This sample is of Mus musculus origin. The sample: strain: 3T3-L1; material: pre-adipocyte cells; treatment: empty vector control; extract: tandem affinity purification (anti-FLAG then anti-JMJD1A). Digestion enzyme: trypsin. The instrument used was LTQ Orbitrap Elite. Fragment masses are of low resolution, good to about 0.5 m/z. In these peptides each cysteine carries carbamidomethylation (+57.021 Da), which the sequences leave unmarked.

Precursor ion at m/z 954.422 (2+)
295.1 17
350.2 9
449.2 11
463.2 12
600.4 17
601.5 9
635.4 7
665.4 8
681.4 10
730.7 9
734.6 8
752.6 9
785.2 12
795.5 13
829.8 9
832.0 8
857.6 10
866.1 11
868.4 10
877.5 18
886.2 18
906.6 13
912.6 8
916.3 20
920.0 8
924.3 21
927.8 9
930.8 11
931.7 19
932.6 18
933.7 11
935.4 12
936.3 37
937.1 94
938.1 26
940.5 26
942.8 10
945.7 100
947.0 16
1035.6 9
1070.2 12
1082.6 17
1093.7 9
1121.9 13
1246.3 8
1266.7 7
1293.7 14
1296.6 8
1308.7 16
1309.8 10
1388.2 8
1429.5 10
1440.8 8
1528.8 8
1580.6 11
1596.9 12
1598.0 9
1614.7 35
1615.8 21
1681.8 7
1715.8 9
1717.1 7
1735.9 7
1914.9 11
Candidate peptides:
#1 HRSSSGSSSSYGQHGSGSR (confident)
PTMs: none
Calculated mass: 1906.8266 Da
Explained intensity: 31%
Bonds covered: 9 of 18
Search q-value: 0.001
From protein: Hornerin (HRNR, Q86YZ3)
Position in protein: 273-291
Protein's organism: Homo sapiens
Fragment assignments: 463.2 (y5); 600.4 (y6); 681.4 (b7-H2O); 785.2 (y8); 795.5 (b16 2+); 886.2 (y18 2+); 945.7 (parent-H2O 2+); 1035.6 (y10); 1296.6 (y13); 1308.7 (b13); 1309.8 (b13 M+1); 1440.8 (y15); 1614.7 (y17); 1615.8 (y17 M+1); 1715.8 (b18-H2O)